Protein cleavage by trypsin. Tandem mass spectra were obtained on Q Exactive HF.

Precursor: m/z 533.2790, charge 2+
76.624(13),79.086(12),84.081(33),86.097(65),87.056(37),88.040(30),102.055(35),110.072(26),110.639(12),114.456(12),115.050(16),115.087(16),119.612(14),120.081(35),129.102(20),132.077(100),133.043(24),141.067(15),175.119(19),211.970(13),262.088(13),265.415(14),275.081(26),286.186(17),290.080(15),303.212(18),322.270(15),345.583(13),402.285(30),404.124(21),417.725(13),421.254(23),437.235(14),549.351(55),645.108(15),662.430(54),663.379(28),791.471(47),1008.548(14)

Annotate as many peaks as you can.
y2	303.212
y3	402.285
y4	549.351
y5	662.430
y6	791.471
b2	275.081
b3	404.124
y1-H2O	129.102
y2-NH3	286.186
a1	87.056
C[Carbamidomethyl]E-CO internal	262.088
C[Carbamidomethyl]E internal	290.080
immonium K-NH3	84.081
immonium L/I	86.097
immonium E	102.055
immonium F	120.081
immonium C(cam)	133.043

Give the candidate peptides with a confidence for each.
1. NC[Carbamidomethyl]ELFVRK [firm, 99%]

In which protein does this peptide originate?
Coagulation factor X (F10, Q63207, Rattus norvegicus), residues 120 to 127.

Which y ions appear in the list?
y2, y3, y4, y5 and y6.